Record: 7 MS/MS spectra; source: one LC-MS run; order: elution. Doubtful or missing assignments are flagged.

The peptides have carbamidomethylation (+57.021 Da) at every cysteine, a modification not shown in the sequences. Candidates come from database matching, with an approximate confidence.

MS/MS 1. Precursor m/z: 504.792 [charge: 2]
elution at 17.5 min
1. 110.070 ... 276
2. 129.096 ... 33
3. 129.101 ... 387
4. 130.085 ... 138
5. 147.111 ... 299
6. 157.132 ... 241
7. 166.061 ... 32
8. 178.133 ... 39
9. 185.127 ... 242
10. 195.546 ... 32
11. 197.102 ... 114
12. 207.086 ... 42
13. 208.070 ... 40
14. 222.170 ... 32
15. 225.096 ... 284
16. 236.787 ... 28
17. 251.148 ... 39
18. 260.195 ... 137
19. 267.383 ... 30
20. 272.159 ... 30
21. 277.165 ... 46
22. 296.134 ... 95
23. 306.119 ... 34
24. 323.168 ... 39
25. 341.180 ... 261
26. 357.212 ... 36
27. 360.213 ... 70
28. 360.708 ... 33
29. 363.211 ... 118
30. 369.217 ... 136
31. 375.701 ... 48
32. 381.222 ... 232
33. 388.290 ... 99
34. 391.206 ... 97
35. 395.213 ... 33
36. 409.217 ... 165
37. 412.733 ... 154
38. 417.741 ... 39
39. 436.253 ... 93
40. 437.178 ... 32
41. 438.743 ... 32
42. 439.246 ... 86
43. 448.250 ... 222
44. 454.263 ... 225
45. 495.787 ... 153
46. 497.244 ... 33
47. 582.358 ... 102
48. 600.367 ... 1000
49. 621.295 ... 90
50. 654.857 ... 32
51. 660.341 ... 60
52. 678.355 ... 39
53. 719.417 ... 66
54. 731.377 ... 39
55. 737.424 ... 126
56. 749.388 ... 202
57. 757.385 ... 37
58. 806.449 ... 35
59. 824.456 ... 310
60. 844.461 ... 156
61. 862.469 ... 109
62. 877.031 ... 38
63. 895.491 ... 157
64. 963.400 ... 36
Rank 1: IASHPDKIK [confident]
Molecular formula: C45H77N13O13; Bonds covered: 7 of 8; Source protein: 6-phosphogluconolactonase (Fjoh_4700, A5FAR3); Organism: Flavobacterium johnsoniae
Peak labels: 110.070: immonium H | 129.101: y1-H2O | 130.085: y1-NH3 | 147.111: y1 | 157.132: a2 | 185.127: b2 | 197.102: internal-SH-CO | 207.086: internal-SH-H2O | 225.096: internal-SH | 260.195: y2 | 272.159: b3 | 296.134: internal-ASH | 341.180: internal-PDK | 357.212: internal-DKI | 360.213: y6-H2O++ | 369.217: y6++ | 381.222: a4 | 388.290: y3 | 391.206: b4-H2O | 409.217: b4 | 412.733: y7++ | 437.178: internal-SHPD | 439.246: y8-H2O++ | 448.250: y8++ | 454.263: internal-PDKI | 495.787: precursor-H2O++ | 582.358: y5-H2O | 600.367: y5 | 621.295: b6 | 719.417: y6-H2O | 731.377: b7-H2O | 737.424: y6 | 749.388: b7 | 806.449: y7-H2O | 824.456: y7 | 844.461: b8-H2O | 862.469: b8 | 895.491: y8

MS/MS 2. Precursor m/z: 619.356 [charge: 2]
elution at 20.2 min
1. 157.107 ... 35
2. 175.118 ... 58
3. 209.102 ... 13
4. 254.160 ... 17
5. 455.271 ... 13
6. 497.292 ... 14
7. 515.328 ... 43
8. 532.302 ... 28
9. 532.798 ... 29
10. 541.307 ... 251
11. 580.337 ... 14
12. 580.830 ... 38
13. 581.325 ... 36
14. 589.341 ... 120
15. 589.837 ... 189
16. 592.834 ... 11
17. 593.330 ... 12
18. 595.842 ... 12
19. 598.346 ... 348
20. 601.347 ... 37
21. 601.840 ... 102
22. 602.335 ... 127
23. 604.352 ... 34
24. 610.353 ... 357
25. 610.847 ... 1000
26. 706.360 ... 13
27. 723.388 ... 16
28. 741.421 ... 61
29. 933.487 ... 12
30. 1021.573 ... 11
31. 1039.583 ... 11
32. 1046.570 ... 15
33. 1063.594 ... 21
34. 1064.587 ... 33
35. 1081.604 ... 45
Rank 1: RPSRPEAVGLR [confident]
Molecular formula: C52H92N20O15; Bonds covered: 5 of 10; Source protein: Glyoxalase/bleomycin resistance protein/dioxygenase (Fjoh_4919, A5FA50); Organism: Flavobacterium johnsoniae
Peak labels: 157.107: y1-H2O | 175.118: y1 | 254.160: b2 | 497.292: b4 | 515.328: y5 | 532.302: b10++ | 532.798: y10-NH3++ | 541.307: y10++ | 610.353: precursor-H2O++ | 610.847: precursor-NH3++ | 706.360: b6-NH3 | 723.388: b6 | 741.421: y7 | 933.487: b9-NH3 | 1046.570: b10-NH3 | 1063.594: b10 | 1064.587: y10-NH3 | 1081.604: y10

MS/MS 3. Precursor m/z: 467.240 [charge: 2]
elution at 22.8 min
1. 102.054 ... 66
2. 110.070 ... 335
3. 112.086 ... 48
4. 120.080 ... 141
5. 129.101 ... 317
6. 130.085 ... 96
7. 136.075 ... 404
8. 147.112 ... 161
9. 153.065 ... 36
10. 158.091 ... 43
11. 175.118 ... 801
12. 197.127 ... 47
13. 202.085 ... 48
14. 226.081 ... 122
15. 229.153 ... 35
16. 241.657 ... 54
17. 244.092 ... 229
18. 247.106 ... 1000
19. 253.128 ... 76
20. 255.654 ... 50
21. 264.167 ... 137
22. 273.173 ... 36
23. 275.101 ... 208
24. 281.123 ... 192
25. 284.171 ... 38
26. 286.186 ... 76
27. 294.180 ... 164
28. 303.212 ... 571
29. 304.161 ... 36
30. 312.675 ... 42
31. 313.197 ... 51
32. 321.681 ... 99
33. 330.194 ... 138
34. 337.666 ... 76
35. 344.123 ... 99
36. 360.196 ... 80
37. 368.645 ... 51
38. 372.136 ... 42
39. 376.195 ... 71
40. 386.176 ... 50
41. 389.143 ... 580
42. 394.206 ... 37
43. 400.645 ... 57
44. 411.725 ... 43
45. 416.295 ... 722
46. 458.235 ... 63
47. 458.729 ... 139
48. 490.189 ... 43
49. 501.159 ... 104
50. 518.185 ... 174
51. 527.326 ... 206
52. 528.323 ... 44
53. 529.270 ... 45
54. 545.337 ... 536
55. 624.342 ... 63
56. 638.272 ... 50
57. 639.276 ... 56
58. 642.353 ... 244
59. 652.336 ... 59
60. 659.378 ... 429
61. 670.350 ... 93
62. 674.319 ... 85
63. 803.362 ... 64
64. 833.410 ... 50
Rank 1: [Gln->pyro-Glu]-QYNEIKR [confident]
Molecular formula: C41H64N12O13; Bonds covered: 6 of 6; Source protein: DNA mismatch repair protein MutS (mutS, A5FJ63); Organism: Flavobacterium johnsoniae
Peak labels: 102.054: immonium E | 112.086: immonium R-NH3 | 136.075: immonium Y | 158.091: y1-NH3 | 175.118: y1 | 226.081: internal-NE-H2O | 244.092: internal-NE | 247.106: a2 | 264.167: y4-H2O++ | 273.173: y4++ | 275.101: b2 | 286.186: y2-NH3 | 303.212: y2 | 321.681: y5-NH3++ | 330.194: y5++ | 389.143: b3 | 411.725: y6++ | 416.295: y3 | 458.235: precursor-H2O++ | 458.729: precursor-NH3++ | 490.189: a4 | 501.159: b4-NH3 | 518.185: b4 | 527.326: y4-H2O | 545.337: y4 | 642.353: y5-NH3 | 659.378: y5

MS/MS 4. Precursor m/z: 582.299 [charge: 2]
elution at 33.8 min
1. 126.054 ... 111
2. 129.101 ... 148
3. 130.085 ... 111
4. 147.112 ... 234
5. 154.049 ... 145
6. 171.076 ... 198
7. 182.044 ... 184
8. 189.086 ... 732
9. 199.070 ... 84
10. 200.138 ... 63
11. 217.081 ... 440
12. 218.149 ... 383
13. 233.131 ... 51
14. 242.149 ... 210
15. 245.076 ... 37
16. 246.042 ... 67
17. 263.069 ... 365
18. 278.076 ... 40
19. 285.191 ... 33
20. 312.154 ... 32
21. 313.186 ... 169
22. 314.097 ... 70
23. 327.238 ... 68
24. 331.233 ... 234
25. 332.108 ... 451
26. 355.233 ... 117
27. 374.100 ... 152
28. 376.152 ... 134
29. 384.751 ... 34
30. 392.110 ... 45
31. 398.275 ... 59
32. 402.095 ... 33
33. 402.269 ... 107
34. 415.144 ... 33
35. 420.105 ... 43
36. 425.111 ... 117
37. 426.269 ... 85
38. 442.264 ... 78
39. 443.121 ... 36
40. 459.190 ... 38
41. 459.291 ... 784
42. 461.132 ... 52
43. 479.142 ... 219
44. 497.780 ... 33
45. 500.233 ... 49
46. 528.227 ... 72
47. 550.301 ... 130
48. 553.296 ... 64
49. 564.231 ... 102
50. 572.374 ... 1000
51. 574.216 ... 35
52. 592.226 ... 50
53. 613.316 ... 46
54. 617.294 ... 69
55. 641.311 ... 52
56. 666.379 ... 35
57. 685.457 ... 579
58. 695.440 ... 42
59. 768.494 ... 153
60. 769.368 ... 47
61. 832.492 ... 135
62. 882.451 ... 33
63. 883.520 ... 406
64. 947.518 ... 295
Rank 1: SEDM[Oxidation]ILGALAK [confident]
Molecular formula: C49H86N12O18S; Bonds covered: 9 of 10; Source protein: Tetratricopeptide TPR_2 repeat protein (Fjoh_0213, A5FNH4); Organism: Flavobacterium johnsoniae
Peak labels: 129.101: y1-H2O | 130.085: y1-NH3 | 147.112: y1 | 189.086: a2 | 199.070: b2-H2O | 200.138: y2-H2O | 217.081: b2 | 218.149: y2 | 242.149: internal-LGA | 245.076: internal-ED | 263.069: internal-DM[Oxidation] | 313.186: internal-GALA | 314.097: b3-H2O | 331.233: y3 | 332.108: b3 | 355.233: internal-ILGA | 374.100: internal-EDM[Oxidation]-H2O | 376.152: internal-DM[Oxidation]I | 392.110: internal-EDM[Oxidation] | 402.269: y4 | 415.144: b4-CH4SO | 442.264: y5-NH3 | 459.291: y5 | 461.132: b4-H2O | 479.142: b4 | 528.227: b5-CH4SO | 550.301: precursor-CH4SO++ | 564.231: a5 | 572.374: y6 | 574.216: b5-H2O | 592.226: b5 | 641.311: b6-CH4SO | 685.457: y7 | 768.494: y8-CH4SO | 769.368: b8-CH4SO | 832.492: y8 | 882.451: b9-CH4SO | 883.520: y9-CH4SO | 947.518: y9

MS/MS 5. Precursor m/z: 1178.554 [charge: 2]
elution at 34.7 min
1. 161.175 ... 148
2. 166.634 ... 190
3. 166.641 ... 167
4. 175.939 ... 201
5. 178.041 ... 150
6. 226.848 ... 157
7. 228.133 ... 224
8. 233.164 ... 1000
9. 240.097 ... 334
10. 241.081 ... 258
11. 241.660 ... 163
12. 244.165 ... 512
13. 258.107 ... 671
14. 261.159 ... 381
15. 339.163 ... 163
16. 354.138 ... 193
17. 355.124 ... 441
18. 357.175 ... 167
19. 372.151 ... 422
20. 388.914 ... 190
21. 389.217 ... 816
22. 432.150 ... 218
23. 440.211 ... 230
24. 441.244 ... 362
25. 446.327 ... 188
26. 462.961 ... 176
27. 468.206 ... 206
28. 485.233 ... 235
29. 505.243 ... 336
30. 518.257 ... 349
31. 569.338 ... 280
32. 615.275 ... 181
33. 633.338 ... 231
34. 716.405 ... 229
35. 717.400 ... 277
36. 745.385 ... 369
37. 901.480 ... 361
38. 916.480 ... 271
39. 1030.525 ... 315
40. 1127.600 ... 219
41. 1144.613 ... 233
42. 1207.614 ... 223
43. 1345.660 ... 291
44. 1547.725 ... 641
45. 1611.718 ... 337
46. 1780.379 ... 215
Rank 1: FIQENLSDSDIENAFKNM[Oxidation]PK [fairly confident]
Molecular formula: C102H158N26O36S; Bonds covered: 8 of 19; Source protein: Metallophosphoesterase (Fjoh_4929, A5FA43); Organism: Flavobacterium johnsoniae
Peak labels: 233.164: a2 | 244.165: y2 | 261.159: b2 | 339.163: internal-ENL-H2O | 354.138: internal-QEN-H2O | 357.175: internal-ENL | 372.151: internal-QEN | 389.217: b3 | 441.244: y4-CH4SO | 485.233: internal-IQEN | 505.243: y4 | 518.257: b4 | 569.338: y5-CH4SO | 615.275: b5-NH3 | 633.338: y5 | 716.405: y6-CH4SO | 745.385: b6 | 901.480: y8-CH4SO | 1030.525: y9-CH4SO | 1207.614: y10 | 1547.725: y14-CH4SO | 1611.718: y14

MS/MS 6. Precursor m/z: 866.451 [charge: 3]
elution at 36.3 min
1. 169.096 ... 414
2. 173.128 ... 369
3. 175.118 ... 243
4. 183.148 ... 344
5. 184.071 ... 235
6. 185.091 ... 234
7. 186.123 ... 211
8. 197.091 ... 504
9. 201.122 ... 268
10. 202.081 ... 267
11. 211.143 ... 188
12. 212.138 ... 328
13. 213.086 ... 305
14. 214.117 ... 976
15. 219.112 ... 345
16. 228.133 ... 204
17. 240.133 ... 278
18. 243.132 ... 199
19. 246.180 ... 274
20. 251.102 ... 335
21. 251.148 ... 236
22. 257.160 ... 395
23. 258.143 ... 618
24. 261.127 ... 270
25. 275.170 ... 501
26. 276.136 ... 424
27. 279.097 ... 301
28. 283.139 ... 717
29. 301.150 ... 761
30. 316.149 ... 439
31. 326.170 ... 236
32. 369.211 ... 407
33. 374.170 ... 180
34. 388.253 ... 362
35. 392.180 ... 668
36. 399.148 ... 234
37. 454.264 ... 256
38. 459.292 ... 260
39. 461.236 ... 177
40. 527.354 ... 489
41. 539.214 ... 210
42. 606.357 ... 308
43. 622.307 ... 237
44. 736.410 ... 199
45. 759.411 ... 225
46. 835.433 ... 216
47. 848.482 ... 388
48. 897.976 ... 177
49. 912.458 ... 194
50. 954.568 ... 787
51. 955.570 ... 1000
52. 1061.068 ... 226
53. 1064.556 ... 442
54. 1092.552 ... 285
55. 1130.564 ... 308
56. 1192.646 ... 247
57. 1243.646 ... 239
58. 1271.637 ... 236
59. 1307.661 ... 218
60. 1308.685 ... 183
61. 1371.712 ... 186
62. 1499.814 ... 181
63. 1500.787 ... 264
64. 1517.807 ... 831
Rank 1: VNSIDYLM[Oxidation]KPIDKSELEFALQK [confident]
Molecular formula: C117H189N27O37S; Bonds covered: 11 of 21; Source protein: Two component transcriptional regulator, LytTR family (Fjoh_3229, A5FEW8); Organism: Flavobacterium johnsoniae
Peak labels: 186.123: a2 | 197.091: b2-NH3 | 214.117: b2 | 257.160: y2-H2O | 258.143: y2-NH3 | 275.170: y2 | 283.139: b3-H2O | 301.150: b3 | 316.149: internal-SID | 326.170: internal-PID | 388.253: y3 | 392.180: internal-IDY | 454.264: internal-KPID | 459.292: y4 | 461.236: internal-LEFA | 539.214: internal-DYLM[Oxidation] | 606.357: y5 | 759.411: y13++ | 848.482: y7 | 1064.556: y9 | 1092.552: y18++ | 1192.646: y10 | 1499.814: y13-H2O | 1500.787: y13-NH3 | 1517.807: y13

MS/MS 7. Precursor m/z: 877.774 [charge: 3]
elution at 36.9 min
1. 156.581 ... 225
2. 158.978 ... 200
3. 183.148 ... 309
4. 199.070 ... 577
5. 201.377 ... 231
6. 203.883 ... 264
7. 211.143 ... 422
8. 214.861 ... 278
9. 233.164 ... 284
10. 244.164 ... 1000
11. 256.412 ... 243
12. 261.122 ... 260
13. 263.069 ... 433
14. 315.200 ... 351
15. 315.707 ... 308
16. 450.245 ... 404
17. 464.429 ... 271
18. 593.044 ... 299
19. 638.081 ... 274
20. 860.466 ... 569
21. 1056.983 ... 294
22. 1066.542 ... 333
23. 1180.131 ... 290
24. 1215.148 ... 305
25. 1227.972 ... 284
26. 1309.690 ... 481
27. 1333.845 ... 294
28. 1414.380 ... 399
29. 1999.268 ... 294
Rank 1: M[Oxidation]DSNSTLPLLSFPSHKPYWVAPK [tentative]
Peak labels: 199.070: b2-CH4SO | 244.164: y2 | 263.069: b2 | 315.200: y3 | 450.245: internal-PSHK | 860.466: y7 | 1309.690: y11

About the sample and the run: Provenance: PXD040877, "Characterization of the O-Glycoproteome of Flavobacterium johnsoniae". Source organism: Flavobacterium johnsoniae UW101. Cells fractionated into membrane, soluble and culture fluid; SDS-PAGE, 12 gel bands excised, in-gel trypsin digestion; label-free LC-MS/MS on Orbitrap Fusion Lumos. Conditions of this sample: strain: UW101; material: soluble fraction; extract: SDS-PAGE gel bands, trypsin digest. Proteins were subjected to digestion with trypsin. Tandem mass spectra were obtained on Orbitrap Fusion Lumos.